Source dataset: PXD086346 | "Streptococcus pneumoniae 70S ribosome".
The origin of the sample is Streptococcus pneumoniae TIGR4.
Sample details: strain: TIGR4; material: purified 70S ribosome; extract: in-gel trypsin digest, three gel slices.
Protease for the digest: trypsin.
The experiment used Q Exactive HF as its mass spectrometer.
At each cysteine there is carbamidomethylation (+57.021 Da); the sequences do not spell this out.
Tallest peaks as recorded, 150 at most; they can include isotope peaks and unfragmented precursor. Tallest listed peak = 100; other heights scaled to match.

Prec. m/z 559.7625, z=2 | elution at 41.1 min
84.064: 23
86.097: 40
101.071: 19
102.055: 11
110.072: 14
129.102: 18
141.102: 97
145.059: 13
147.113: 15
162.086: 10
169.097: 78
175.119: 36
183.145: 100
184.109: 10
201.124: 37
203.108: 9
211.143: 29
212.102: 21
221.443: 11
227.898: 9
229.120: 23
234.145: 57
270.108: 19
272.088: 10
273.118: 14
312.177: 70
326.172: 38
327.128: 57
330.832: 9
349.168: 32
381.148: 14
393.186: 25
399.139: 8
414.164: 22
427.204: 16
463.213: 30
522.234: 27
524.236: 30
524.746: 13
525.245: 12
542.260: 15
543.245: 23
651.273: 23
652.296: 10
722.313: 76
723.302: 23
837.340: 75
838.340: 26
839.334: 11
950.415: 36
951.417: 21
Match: APLDAEEMSR (confidence 99%)
PTMs: none
Chemical formula: C45H75N13O18S
Monoisotopic mass: 1117.5074 Da
Precursor error: +2.7 ppm
Intensity explained: 44%
Bond coverage: 8 of 9
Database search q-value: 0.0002
Protein match: Magnesium transporter, CorA family (SP_0185, A0A0H2UNC1)
Location: 50-59
Taxon: Streptococcus pneumoniae
Observed mass: 1117.510 Da
Order taken from the database: M8-S9
Peaks accounted for:
  175.12 y1 +R
  393.19 y3 +MS
  522.23 y4 +E
  651.27 y5 +E
  722.31 y6 +A
  837.34 y7 +D
  950.42 y8 +L
  524.24 y9++ +P
  169.10 b2 +AP
  141.10 a2
  326.17 internal PLD
  86.10 immonium L/I
  102.06 immonium E
  838.34 y7 13C
  951.42 y8 13C